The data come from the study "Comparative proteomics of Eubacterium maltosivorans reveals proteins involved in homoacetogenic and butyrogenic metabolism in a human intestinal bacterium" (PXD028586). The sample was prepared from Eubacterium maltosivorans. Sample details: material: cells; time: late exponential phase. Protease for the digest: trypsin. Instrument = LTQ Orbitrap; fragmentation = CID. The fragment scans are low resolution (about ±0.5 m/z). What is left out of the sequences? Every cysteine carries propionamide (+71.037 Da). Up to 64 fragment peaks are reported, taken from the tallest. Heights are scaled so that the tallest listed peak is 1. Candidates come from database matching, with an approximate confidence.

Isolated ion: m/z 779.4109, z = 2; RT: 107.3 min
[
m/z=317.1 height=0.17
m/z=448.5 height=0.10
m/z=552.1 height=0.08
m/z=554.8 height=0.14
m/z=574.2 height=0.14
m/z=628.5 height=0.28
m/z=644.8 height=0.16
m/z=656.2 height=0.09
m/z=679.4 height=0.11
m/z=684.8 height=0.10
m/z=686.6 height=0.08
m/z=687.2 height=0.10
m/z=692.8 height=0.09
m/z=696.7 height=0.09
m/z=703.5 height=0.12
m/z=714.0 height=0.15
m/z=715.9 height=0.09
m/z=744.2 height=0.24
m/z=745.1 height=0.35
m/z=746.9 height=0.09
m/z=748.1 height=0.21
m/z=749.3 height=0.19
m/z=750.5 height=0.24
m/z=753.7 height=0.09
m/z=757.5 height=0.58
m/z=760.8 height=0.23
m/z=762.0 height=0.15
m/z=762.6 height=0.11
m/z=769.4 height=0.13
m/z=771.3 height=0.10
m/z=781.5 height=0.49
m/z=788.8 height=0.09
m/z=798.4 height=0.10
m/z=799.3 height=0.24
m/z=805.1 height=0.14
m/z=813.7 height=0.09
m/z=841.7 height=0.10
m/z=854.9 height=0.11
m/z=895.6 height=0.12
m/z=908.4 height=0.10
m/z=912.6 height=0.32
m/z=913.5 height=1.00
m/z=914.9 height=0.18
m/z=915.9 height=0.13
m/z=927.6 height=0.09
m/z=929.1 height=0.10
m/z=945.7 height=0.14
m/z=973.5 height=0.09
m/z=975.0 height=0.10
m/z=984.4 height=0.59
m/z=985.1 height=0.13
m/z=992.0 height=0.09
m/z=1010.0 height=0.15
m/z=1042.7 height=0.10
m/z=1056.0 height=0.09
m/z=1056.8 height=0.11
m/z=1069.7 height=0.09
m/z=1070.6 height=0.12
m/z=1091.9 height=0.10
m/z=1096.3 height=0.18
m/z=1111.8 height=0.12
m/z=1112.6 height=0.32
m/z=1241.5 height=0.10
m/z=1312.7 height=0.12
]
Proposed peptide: MNAEQAPGIALAIMK - 99%
Modifications: none
Error: +1.1 ppm
Intensity explained: 29%
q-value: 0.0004
Protein's organism: Eubacterium maltosivorans
Neutral mass: 1556.807 Da
Matched peaks: [(317.1, "b3"), (574.2, "b5"), (714.0, "y14^2"), (799.3, "b8"), (912.6, "b9"), (913.5, "y9"), (984.4, "y10"), (1112.6, "y11"), (1241.5, "y12"), (1312.7, "y13")]